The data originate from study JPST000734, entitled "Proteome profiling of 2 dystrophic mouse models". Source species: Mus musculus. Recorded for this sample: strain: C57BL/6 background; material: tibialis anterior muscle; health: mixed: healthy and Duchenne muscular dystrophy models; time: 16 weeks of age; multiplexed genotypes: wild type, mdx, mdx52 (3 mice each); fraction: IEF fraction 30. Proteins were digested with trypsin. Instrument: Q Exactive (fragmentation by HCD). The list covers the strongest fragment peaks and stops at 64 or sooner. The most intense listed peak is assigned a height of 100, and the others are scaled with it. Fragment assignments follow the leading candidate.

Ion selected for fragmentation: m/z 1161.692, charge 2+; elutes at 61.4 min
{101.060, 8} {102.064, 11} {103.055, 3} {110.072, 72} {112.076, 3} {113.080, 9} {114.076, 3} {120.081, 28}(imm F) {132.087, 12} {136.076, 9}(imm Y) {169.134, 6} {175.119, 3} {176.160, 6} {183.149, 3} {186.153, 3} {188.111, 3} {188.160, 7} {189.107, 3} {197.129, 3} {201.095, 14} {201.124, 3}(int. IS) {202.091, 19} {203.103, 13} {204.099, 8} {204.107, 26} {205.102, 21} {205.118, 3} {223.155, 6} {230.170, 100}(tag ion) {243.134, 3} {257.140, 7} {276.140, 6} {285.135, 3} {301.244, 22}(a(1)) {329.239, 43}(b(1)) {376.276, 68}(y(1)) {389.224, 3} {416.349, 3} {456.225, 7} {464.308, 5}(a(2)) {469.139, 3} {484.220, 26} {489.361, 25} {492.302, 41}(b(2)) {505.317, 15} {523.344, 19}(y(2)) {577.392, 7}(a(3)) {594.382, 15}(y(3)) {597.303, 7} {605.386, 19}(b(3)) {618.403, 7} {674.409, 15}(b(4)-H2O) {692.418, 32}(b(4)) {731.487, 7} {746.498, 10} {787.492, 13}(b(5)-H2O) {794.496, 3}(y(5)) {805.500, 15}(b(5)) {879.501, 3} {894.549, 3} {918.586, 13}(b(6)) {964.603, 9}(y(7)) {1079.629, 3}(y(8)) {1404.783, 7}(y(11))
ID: [TMT6plex]-VYISLLPLDDGLSLAFK[TMT6plex]
How sure: 99%
Elemental formula: C105[13C]8H182N20[15N]2O29
Monoisotopic mass: 2321.3652 Da
Intensity explained: 55%
Protein: Catechol O-methyltransferase domain-containing protein 1 (Comtd1, Q8BIG7)
Precursor neutral mass: 2321.369 Da